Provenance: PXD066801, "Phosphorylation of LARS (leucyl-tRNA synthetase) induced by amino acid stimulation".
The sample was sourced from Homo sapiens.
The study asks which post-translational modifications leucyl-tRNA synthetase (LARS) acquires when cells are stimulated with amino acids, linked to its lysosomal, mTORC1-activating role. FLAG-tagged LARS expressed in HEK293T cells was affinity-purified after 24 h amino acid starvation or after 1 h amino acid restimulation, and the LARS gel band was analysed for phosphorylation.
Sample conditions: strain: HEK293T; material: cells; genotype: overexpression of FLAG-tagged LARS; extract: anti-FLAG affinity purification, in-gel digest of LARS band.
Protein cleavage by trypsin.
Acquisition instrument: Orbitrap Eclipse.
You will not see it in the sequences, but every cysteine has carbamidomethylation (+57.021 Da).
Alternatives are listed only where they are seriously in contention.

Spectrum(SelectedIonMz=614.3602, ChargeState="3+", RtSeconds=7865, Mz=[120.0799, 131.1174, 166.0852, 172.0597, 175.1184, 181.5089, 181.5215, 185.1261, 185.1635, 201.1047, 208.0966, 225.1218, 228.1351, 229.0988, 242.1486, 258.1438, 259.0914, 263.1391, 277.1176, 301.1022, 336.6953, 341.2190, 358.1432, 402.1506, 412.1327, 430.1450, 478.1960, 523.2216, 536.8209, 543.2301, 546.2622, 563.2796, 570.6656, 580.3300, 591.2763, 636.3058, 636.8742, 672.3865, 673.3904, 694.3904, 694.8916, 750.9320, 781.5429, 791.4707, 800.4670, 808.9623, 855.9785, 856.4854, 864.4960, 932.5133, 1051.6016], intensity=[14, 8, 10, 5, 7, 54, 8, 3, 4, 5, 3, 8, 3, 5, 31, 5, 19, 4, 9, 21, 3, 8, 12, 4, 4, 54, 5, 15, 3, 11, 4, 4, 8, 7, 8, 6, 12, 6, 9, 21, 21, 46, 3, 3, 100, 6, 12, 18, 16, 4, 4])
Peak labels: y1 175.1184, y9(2+) 536.8209, y10(2+) 580.3300, y11(2+) 636.8742, y12(2+) 694.3904, y13(2+) 750.9320, y14(2+) 800.4670, y15(2+) 864.4960, b2 242.1486, b3 341.2190, y14-H2O(2+) 791.4707, y15-NH3(2+) 855.9785, b2-NH3 225.1218, internal QV 228.1351, y12(2+) isotope 694.8916, y15-NH3(2+) isotope 856.4854
Candidate peptides:
1) IQVIDISMILAEAIRR (confidence 0.99)
Formula: C81H145N23O23S | Matched intensity: 48% | Precursor neutral mass: 1840.059 Da | Order not shown by the fragments: M8-R15